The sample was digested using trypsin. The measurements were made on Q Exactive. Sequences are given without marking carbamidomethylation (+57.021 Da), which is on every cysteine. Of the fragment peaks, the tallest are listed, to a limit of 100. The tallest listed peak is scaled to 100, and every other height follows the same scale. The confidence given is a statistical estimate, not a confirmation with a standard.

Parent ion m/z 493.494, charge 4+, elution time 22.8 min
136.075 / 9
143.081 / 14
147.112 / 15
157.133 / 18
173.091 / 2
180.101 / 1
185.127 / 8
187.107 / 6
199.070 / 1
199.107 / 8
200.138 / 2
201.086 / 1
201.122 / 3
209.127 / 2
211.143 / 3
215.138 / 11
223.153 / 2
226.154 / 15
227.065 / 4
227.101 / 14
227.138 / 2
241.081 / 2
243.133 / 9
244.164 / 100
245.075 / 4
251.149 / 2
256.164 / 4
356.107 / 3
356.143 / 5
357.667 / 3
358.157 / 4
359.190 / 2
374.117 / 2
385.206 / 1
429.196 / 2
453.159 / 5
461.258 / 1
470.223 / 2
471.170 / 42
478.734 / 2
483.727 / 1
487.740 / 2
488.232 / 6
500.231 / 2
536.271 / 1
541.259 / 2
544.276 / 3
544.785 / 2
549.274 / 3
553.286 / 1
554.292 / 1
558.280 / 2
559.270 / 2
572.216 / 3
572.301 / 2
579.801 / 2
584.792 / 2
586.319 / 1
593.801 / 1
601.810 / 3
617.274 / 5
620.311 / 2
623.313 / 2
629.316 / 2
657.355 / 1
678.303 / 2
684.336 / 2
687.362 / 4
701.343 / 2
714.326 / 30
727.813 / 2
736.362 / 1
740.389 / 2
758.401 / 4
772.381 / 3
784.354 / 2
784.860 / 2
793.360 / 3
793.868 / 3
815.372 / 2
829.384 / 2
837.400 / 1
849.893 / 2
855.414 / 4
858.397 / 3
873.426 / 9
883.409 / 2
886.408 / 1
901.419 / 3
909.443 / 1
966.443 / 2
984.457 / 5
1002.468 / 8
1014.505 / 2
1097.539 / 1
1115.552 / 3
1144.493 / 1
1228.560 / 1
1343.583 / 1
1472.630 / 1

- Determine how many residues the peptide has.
  18 residues long.

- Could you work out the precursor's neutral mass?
  1969.947 Da, calculated as (m/z − 1.00728) × 4.

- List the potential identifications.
  AAIEDAKKEEATPEEDPK
Reliability: 99%

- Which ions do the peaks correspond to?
  147.112 y1; 244.164 y2; 359.190 y3; 180.101 y3++; 488.232 y4; 617.274 y5; 714.326 y6; 357.667 y6++; 815.372 y7; 886.408 y8; 1144.493 y10; 736.362 y13++; 793.868 y14++; 858.397 y15++; 143.081 b2; 256.164 b3; 385.206 b4; 500.231 b5; 629.316 b12++; 226.154 y2-H2O; 227.138 y2-NH3; 470.223 y4-H2O; 620.311 b12-H2O++; 157.133 internal AI-CO; 173.091 internal AT; 185.127 internal AI; 199.107 internal TP; 200.138 internal AK; 201.086 internal EA; 215.138 internal IE-CO; 227.065 internal ED-H2O; 227.101 internal PE; 243.133 internal IE; 245.075 internal ED; 356.107 internal EED-H2O; 356.143 internal PEE; 358.157 internal IED; 374.117 internal EED; 429.196 internal AIED; 471.170 internal PEED

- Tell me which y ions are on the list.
  y1, y2, y3, y4, y5, y6, y7, y8, y10, y13, y14 and y15.